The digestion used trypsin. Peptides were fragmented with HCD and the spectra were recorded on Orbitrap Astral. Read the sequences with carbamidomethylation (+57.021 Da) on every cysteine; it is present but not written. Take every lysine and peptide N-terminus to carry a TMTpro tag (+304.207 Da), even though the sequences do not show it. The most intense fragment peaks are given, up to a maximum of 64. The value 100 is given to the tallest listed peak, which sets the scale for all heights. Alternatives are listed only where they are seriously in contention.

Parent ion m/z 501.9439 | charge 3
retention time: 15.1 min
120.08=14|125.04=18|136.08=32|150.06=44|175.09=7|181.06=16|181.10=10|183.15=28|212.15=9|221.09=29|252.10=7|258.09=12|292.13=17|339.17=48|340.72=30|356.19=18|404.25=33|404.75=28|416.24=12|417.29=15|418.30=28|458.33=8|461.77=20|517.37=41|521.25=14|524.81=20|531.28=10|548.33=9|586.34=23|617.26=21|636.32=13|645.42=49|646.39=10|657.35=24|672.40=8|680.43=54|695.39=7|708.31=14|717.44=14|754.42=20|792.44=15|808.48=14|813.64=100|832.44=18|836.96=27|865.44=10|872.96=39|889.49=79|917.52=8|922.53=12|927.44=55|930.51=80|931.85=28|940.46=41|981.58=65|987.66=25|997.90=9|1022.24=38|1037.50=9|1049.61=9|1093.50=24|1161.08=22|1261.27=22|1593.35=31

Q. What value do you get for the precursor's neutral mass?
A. (m/z − 1.00728) × 3 = 1502.810 Da.

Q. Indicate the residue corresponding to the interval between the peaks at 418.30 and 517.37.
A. The residue mass of valine (V) is 99.07, which matches the gap of 99.07.

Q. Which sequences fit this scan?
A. LVYQNIFTAM - almost certain

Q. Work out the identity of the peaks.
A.
m/z 680.43: b3
m/z 150.06: y1
m/z 517.37: b2
m/z 136.08: Imm-Y
m/z 221.09: y2
m/z 418.30: b1
m/z 808.48: b4
m/z 120.08: Imm-F
m/z 922.53: b5

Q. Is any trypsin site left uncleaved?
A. No missed sites.

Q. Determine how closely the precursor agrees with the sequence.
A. The m/z calculates to 501.9449, so the error is -1.9 ppm.

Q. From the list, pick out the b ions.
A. b1, b2, b3, b4 and b5.

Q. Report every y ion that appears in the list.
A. y1 and y2.